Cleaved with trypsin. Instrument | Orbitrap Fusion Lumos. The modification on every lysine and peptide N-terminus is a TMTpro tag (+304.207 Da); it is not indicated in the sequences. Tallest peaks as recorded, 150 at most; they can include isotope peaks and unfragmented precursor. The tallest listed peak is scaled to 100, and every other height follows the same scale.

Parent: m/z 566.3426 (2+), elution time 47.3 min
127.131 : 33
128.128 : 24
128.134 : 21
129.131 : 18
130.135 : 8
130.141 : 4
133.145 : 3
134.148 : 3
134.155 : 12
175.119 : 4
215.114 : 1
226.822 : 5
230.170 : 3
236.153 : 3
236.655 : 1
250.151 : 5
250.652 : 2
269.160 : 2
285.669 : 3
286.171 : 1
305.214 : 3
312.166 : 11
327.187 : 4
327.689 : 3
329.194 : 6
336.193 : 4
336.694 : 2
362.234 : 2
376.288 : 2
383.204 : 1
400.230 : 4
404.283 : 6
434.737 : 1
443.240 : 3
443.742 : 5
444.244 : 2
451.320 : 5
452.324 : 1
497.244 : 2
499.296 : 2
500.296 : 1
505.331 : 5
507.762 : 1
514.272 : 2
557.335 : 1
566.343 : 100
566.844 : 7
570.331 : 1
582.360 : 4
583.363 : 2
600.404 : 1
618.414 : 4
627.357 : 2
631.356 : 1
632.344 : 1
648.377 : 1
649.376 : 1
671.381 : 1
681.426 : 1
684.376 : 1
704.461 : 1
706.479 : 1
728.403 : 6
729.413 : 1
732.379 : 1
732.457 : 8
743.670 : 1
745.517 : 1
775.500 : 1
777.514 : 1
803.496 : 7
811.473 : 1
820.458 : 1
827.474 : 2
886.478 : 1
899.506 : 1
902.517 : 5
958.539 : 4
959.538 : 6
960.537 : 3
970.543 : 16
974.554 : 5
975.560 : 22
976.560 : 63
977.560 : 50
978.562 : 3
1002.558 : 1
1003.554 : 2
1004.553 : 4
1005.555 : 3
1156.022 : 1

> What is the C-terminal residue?
Arginine [R].

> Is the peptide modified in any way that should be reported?
No, there is none to report.

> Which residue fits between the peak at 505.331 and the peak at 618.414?
The difference is 113.083, which corresponds to leucine or isoleucine (L/I), residue mass 113.084.

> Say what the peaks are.
127.131 is reporter, 128.128 is reporter, 128.134 is reporter, 129.131 is reporter, 130.135 is reporter, 130.141 is reporter, 133.145 is reporter, 134.148 is reporter, 134.155 is reporter, 175.119 is y1, 215.114 is y2-NH3, 305.214 is cleaved tag, 312.166 is y3-NH3, 329.194 is y3, 376.288 is a1, 383.204 is y4-NH3, 400.230 is y4, 404.283 is b1, 497.244 is y5-NH3, 505.331 is b2, 514.272 is y5, 557.335 is prec-H2O++, 566.343 is prec++, 566.844 is prec++ 13C, 600.404 is b3-H2O, 618.414 is b3, 627.357 is y6, 704.461 is a4, 728.403 is y7, 729.413 is y7 13C, 732.457 is b4, 775.500 is a5, 803.496 is b5

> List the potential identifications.
VTLNAPGR (99%)

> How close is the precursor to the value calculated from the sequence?
Using the theoretical m/z of 566.3439, one obtains an error of -2.3 ppm.